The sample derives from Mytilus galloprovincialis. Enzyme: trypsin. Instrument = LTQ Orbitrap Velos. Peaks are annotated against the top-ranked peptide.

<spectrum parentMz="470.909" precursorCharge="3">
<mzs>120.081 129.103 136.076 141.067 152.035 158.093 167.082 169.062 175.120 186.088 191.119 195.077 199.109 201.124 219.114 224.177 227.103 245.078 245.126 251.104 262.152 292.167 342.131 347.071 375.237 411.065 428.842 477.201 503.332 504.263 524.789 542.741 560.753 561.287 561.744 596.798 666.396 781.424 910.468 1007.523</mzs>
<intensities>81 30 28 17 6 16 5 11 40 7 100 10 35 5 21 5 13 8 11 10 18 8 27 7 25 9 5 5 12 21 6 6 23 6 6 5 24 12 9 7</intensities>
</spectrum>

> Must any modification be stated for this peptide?
No, nothing to report.

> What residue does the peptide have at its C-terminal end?
R = arginine.

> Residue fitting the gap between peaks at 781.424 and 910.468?
Subtraction gives 129.044, which matches the residue mass of glutamate (E) (129.043).

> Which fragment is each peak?
175.120: y1 +R
262.152: y2 +S
375.237: y3 +L
503.332: y4 +K
666.396: y5 +Y
781.424: y6 +D
910.468: y7 +E
1007.523: y8 +P
504.263: y8^2
561.287: y9^2 +N
219.114: b2 +AF
158.093: y1-NH3
245.126: y2-NH3
191.119: a2
186.088: int. AN
199.109: int. PE-CO
201.124: int. LS
227.103: int. PE
245.078: int. ED
292.167: int. YK
342.131: int. PED
120.081: immonium F
136.076: immonium Y

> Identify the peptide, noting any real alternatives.
1. AFANPEDYKLSR [confident]

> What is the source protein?
Microsomal glutathione S-transferase 1 (MGAL_10B073910, A0A8B6DP64), residues 42 to 53.

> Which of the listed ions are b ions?
b2.

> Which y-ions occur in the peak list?
y1, y2, y3, y4, y5, y6, y7, y8 and y9.